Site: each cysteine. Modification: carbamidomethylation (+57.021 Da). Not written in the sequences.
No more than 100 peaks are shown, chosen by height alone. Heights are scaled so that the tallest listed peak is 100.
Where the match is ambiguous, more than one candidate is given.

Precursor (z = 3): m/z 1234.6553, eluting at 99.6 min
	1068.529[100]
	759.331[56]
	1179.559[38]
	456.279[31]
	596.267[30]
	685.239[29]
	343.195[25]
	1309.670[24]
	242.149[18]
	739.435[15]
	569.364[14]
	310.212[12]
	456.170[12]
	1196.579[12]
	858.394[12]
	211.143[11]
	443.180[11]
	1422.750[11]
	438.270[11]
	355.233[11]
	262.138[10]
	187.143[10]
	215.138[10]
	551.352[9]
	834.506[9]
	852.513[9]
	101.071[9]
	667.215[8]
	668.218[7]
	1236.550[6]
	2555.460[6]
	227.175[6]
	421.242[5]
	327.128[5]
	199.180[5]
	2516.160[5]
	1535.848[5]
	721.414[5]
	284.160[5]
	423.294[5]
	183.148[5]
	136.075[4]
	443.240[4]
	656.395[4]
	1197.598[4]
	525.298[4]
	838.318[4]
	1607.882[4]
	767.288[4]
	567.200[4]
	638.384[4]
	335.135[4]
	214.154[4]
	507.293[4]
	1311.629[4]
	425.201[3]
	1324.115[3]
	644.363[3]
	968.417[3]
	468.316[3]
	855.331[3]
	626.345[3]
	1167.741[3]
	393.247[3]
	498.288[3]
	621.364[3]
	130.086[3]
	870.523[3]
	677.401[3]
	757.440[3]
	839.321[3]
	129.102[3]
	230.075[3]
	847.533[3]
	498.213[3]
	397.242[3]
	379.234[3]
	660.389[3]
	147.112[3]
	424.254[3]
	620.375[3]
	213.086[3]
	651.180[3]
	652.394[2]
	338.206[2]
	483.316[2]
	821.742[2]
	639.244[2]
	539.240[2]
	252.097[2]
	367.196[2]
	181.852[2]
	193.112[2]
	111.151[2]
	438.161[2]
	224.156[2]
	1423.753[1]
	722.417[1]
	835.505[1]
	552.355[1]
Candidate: TIQLISTLLSLEPDNENDVALLIQPLVYGNYDK, probability 0.99
Calculated monoisotopic mass: 3700.9451 Da
Bond coverage: 19 of 32
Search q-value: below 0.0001
Protein: Pyruvate, phosphate dikinase (HMPREF9195_01616, A0AA87NSD1)
Residues: 204-236
Observed mass: 3700.944 Da
Residues the ladder does not order: T1-I2, L9-A20, P25-L26
Fragment annotation:
imm(Q): 101.07
y1-H2O: 129.10
y1-NH3: 130.09
imm(Y): 136.08
y1: 147.11
int PL-CO: 183.15
a2: 187.14
int LI-CO: 199.18
int PL: 211.14
int PD: 213.09
int IQ-CO: 214.15
b2: 215.14
int LI: 227.18
int DN: 230.08
int IQ: 242.15
y2: 262.14
int PLV: 310.21
int PDN: 327.13
int YGN: 335.14
b3: 343.20
int IQL: 355.23
y3: 425.20
b4-H2O: 438.27
int EPDN: 456.17
b4: 456.28
int IQLI: 468.32
y4: 539.24
b5-H2O: 551.35
b5-H2O isotope: 552.36
b5: 569.36
y5: 596.27
b6-H2O: 638.38
b6: 656.40
int PDNEND: 685.24
b7-H2O: 739.44
b7: 757.44
y6: 759.33
b8-H2O: 852.51
y7: 858.39
b8: 870.52
y9: 1068.53
y10-NH3: 1179.56
y10: 1196.58
y11: 1309.67
y12: 1422.75
y12 isotope: 1423.75
y13: 1535.85

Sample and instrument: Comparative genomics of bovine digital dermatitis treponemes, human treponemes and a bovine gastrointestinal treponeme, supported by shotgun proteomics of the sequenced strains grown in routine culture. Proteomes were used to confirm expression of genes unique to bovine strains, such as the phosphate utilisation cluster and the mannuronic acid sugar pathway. Protein cleavage by trypsin. Instrument = Q Exactive.